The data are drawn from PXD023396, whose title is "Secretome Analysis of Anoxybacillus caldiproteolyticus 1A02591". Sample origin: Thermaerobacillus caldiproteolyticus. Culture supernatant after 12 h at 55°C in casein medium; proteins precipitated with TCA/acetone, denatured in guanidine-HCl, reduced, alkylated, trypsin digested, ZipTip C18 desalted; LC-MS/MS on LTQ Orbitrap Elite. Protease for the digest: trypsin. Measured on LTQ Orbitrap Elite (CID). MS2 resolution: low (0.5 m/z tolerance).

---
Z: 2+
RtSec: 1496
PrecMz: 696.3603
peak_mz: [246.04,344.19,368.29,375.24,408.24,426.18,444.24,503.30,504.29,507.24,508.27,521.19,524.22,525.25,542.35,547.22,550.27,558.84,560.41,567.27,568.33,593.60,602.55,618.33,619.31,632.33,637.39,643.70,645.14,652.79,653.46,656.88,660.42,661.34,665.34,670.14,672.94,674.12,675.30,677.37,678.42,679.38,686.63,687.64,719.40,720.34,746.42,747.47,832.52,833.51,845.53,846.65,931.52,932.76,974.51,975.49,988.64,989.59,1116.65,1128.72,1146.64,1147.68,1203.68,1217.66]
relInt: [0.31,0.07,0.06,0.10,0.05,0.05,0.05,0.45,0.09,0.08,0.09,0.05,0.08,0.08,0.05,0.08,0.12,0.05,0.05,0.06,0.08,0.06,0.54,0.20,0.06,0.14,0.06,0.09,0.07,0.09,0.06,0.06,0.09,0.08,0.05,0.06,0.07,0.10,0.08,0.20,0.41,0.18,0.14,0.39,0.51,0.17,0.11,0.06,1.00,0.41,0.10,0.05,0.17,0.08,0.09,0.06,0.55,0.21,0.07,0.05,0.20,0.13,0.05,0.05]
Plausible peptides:
- STSQGVLTDKEAR | confident, 99%
PTMs: none
Share of listed intensity explained: 65%
Cleavages seen: 12 of 12
Protein: Small ribosomal subunit protein uS8 (rpsH, A0A7V9ZA42)
Organism: Thermaerobacillus caldiproteolyticus
Measured neutral mass: 1390.706 Da
Termini: one end was not made by the enzyme
Marked peaks: y7+ at 832.52, y9+ at 988.64, y11++ at 602.55, y6+ at 719.40, y4+ at 503.30, y7+ M+1 at 833.51, precursor-H2O++ at 687.64, y2+ at 246.04, y9+ M+1 at 989.59, b11+ at 1146.64, y5+ at 618.33, y6+ M+1 at 720.34, y8+ at 931.52, b11+ M+1 at 1147.68, a8+ at 746.42, y3+ at 375.24, y4+ M+1 at 504.29, y12++ at 652.79, y10+ at 1116.65, y5+ M+1 at 619.31, b11-H2O+ at 1128.72, b6-H2O+ at 542.35, y10++ at 558.84, b5-NH3+ at 444.24, y11+ at 1203.68, b12+ at 1217.66, b6+ at 560.41